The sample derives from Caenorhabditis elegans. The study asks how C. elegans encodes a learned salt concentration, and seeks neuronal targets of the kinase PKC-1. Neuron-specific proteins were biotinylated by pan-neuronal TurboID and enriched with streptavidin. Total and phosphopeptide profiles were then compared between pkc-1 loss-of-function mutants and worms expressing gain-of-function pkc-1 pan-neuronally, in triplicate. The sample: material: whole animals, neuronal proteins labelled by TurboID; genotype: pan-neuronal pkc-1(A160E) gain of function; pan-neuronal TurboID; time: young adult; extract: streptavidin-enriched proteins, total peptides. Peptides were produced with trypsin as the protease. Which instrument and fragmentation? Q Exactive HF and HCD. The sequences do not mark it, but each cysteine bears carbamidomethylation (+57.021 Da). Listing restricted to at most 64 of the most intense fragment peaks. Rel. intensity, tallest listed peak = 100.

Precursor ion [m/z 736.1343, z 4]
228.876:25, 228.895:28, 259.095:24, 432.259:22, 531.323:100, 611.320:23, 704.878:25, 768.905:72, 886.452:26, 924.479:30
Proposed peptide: RAHIDGHVPSPLQQLSEEESSIVGTVR
Confidence: low
Observed mass: 2940.508 Da
Identified fragments: y4 = 432.259, y5 = 531.323, b8 = 886.452, b13++ = 704.878, b14++ = 768.905, b17-H2O++ = 924.479, internal-EE = 259.095